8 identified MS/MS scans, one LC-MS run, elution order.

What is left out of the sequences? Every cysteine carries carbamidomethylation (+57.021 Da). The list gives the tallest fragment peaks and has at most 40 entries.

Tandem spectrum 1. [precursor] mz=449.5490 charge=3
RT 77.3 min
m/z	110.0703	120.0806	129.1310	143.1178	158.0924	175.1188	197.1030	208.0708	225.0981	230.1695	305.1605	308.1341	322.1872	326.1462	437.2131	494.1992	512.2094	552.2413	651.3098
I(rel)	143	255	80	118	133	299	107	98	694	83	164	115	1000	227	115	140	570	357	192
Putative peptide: SHTADIAVDDFR (high)
Ion assignments: 110.0703 (imm(H)) | 120.0806 (imm(F)) | 158.0924 (y1-NH3) | 175.1188 (y1) | 197.1030 (a2) | 225.0981 (b2) | 305.1605 (y2-NH3) | 308.1341 (b3-H2O) | 322.1872 (y2) | 326.1462 (b3) | 437.2131 (y3) | 494.1992 (b5-H2O) | 512.2094 (b5) | 552.2413 (y4) | 651.3098 (y5)

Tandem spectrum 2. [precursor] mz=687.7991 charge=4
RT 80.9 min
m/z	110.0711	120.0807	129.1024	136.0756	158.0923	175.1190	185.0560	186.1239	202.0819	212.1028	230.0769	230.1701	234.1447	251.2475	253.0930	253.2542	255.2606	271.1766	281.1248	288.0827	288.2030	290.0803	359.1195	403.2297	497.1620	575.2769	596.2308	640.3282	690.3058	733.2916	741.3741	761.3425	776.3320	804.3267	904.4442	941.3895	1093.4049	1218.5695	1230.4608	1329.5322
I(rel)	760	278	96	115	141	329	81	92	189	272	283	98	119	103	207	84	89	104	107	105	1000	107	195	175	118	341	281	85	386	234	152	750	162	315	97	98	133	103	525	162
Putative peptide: HDDEVHAHCEVFPNSNVADGDDIR (high)
Ion assignments: 110.0711 (imm(H)) | 120.0807 (imm(F)) | 158.0923 (y1-NH3) | 175.1190 (y1) | 202.0819 (internal NS) | 212.1028 (internal PN) | 253.0930 (b2) | 271.1766 (y2-NH3) | 288.0827 (internal DGD) | 288.2030 (y2) | 290.0803 (internal CE) | 359.1195 (internal ADGD) | 403.2297 (y3) | 497.1620 (b4) | 575.2769 (y5) | 596.2308 (b5) | 690.3058 (y6) | 733.2916 (b6) | 761.3425 (y7) | 776.3320 (a7) | 804.3267 (b7) | 941.3895 (b8) | 1230.4608 (b10) | 1329.5322 (b11)

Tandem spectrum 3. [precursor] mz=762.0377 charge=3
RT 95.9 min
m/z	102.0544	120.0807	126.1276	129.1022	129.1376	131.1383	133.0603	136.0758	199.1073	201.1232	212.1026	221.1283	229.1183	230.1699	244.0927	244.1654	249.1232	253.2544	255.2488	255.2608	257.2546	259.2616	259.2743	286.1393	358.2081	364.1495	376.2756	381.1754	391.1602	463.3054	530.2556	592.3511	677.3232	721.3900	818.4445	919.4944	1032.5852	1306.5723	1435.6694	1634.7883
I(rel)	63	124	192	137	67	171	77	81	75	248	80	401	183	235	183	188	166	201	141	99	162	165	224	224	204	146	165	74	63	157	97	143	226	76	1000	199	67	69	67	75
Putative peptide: VEGATPPPTKEEIEEFGDGGPK (fairly high)
Ion assignments: 102.0544 (imm(E)) | 120.0807 (imm(F)) | 129.1022 (y1-H2O) | 201.1232 (a2) | 212.1026 (internal GGP) | 229.1183 (b2) | 244.1654 (y2) | 286.1393 (b3) | 358.2081 (y4) | 530.2556 (y6) | 677.3232 (y7) | 1306.5723 (y12)

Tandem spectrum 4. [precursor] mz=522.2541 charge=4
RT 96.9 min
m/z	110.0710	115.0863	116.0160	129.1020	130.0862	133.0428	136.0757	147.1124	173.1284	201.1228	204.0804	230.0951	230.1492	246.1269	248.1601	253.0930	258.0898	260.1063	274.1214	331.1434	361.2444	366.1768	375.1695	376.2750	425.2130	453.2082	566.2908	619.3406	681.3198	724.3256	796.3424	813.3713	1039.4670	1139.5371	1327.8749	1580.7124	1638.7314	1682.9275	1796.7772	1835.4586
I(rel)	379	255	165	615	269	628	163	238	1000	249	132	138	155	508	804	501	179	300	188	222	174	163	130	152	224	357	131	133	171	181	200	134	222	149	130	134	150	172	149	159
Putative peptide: SLDHIDDKDVPCAVCLTK (high)
Ion assignments: 110.0710 (imm(H)) | 129.1020 (y1-H2O) | 130.0862 (y1-NH3) | 133.0428 (imm(C(cam))) | 147.1124 (y1) | 173.1284 (a2) | 201.1228 (b2) | 230.0951 (internal PC-CO) | 230.1492 (y2-H2O) | 246.1269 (internal CL-CO) | 248.1601 (y2) | 253.0930 (internal DH) | 258.0898 (internal PC) | 260.1063 (internal VC) | 274.1214 (internal CL) | 331.1434 (internal CAV) | 361.2444 (y3) | 366.1768 (internal LDH) | 375.1695 (internal CLT) | 425.2130 (a4) | 453.2082 (b4) | 566.2908 (b5) | 681.3198 (b6) | 796.3424 (b7) | 1039.4670 (b9)

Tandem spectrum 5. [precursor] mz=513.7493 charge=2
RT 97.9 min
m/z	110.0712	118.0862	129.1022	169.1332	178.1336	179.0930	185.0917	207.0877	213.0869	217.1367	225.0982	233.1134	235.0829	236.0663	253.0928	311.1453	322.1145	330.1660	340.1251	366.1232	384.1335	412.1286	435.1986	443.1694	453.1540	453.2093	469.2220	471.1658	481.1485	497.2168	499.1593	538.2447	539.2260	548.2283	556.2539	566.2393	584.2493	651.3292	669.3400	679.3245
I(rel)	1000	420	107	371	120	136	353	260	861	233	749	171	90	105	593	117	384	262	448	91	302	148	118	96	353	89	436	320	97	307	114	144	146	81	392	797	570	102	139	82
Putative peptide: LMDHSIPDV (high)
Ion assignments: 110.0712 (imm(H)) | 118.0862 (y1) | 217.1367 (a2) | 233.1134 (y2) | 322.1145 (internal DHS-H2O) | 330.1660 (y3) | 340.1251 (internal DHS) | 384.1335 (internal MDH) | 453.2093 (internal DHSI) | 469.2220 (a4) | 471.1658 (internal MDHS) | 497.2168 (b4) | 556.2539 (a5) | 566.2393 (b5-H2O) | 584.2493 (b5) | 679.3245 (b6-H2O)

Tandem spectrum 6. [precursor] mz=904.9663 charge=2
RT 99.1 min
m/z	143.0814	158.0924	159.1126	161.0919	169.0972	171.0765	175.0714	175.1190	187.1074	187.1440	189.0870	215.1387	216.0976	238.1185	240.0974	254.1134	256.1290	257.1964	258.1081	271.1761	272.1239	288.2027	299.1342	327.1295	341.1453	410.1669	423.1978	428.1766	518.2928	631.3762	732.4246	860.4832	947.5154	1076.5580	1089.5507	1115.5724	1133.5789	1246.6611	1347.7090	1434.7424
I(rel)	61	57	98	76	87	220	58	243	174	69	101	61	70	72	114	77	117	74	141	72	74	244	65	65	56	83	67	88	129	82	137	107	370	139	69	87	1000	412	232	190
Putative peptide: VSSTSTLGESQTITELR (high)
Ion assignments: 158.0924 (y1-NH3) | 159.1126 (a2) | 161.0919 (internal ST-CO) | 169.0972 (b2-H2O) | 171.0765 (internal ST-H2O) | 175.0714 (internal SS) | 175.1190 (y1) | 187.1074 (b2) | 187.1440 (internal TL-CO) | 189.0870 (internal ST) | 215.1387 (internal TL) | 216.0976 (internal SQ) | 256.1290 (b3-H2O) | 271.1761 (y2-NH3) | 288.2027 (y2) | 518.2928 (y4) | 631.3762 (y5) | 732.4246 (y6) | 860.4832 (y7) | 947.5154 (y8) | 1076.5580 (y9) | 1115.5724 (y10-H2O) | 1133.5789 (y10) | 1246.6611 (y11) | 1347.7090 (y12) | 1434.7424 (y13)

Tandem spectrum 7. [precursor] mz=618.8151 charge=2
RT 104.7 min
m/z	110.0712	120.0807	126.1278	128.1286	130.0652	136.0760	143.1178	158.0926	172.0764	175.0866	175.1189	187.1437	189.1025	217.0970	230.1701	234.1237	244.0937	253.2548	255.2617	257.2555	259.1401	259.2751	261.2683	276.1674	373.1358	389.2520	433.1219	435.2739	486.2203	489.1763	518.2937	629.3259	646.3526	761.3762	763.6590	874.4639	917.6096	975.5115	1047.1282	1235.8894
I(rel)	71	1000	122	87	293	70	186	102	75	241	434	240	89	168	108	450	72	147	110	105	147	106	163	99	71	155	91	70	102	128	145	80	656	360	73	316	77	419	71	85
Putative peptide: NFTLDQELTR (high)
Ion assignments: 120.0807 (imm(F)) | 158.0926 (y1-NH3) | 175.1189 (y1) | 234.1237 (a2) | 244.0937 (internal DQ) | 259.1401 (y2-NH3) | 276.1674 (y2) | 373.1358 (internal DQE) | 389.2520 (y3) | 486.2203 (internal LDQE) | 518.2937 (y4) | 629.3259 (y5-NH3) | 646.3526 (y5) | 761.3762 (y6) | 874.4639 (y7) | 975.5115 (y8)

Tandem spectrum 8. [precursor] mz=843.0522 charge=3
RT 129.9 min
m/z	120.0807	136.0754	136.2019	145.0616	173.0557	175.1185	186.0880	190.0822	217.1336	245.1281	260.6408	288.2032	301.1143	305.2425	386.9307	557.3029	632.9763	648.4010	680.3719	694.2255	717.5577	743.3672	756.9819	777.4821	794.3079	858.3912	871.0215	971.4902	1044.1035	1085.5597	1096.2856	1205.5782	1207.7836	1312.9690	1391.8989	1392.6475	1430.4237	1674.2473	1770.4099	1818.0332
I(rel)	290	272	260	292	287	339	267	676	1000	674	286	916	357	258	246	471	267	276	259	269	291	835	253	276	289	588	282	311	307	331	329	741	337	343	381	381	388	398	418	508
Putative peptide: DGQEYPFVAEGEPHIDGEPGDLR (fairly high)
Ion assignments: 120.0807 (imm(F)) | 136.0754 (imm(Y)) | 145.0616 (a2) | 173.0557 (b2) | 175.1185 (y1) | 288.2032 (y2) | 301.1143 (b3) | 557.3029 (y5) | 743.3672 (y7) | 858.3912 (y8) | 1205.5782 (y11)

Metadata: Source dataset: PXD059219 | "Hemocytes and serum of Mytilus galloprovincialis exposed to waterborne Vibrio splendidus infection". The sample material stems from Mytilus galloprovincialis. Mediterranean mussels were challenged with waterborne Vibrio splendidus for 24 hours and hemolymph proteomes were compared with unchallenged controls. Hemocytes and serum were analysed separately, each as a TMT 10-plex of 5 control and 5 infected pools, fractionated into 8 high-pH fractions. Conditions of this sample: run type: fraction series; material: hemocytes; tmt mix: 5 control and 5 Vibrio splendidus infected pools; fraction: high pH fraction 1. Protease for the digest: trypsin. Mass spectrometer: LTQ Orbitrap Elite.